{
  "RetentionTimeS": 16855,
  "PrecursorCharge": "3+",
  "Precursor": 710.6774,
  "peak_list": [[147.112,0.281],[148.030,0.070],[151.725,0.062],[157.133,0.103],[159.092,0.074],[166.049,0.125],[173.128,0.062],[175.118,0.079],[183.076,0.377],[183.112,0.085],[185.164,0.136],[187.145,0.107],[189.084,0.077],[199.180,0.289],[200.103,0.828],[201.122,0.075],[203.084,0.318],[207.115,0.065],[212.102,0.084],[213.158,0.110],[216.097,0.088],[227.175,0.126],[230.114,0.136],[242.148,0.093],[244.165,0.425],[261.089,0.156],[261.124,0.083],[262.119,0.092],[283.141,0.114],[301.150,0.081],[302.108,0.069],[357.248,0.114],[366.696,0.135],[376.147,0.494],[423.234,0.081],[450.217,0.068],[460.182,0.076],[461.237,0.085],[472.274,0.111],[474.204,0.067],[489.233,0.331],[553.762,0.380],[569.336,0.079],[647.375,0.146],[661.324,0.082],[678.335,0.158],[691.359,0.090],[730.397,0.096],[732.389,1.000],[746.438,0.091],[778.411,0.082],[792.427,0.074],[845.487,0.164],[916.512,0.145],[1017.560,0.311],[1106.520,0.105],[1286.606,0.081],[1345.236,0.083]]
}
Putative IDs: {"AQMEYFNTQTALPYDLPK": "99%"}
PTMs: none
Calculated monoisotopic mass: 2129.0139 Da
Intensity explained: 58%
Cleavages seen: 10 of 17
Protein: Aminopeptidase (TRIADDRAFT_36517, B3S7T8)
Precursor neutral mass: 2129.010 Da
Interpreted peaks:
m/z 147.112: y1+
m/z 244.165: y2+
m/z 357.248: y3+
m/z 472.274: y4+
m/z 732.389: y6+
m/z 366.696: y6++
m/z 423.234: y7++
m/z 916.512: y8+
m/z 1017.560: y9+
m/z 200.103: b2+
m/z 460.182: b4+
m/z 183.076: b2-NH3+
m/z 212.102: internal TQ-H2O
m/z 216.097: internal NT
m/z 230.114: internal TQ
m/z 261.089: internal ME
m/z 261.124: internal PY
m/z 262.119: internal FN
m/z 283.141: internal QTA-H2O
m/z 301.150: internal QTA
m/z 376.147: internal PYD
m/z 489.233: internal LPYD

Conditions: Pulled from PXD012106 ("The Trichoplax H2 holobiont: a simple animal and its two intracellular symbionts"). The sample was prepared from Trichoplax sp. H2. Conditions of this sample: material: whole animals. Peptides were generated by digestion with trypsin. Spectra were acquired by HCD fragmentation; the instrument was Q Exactive.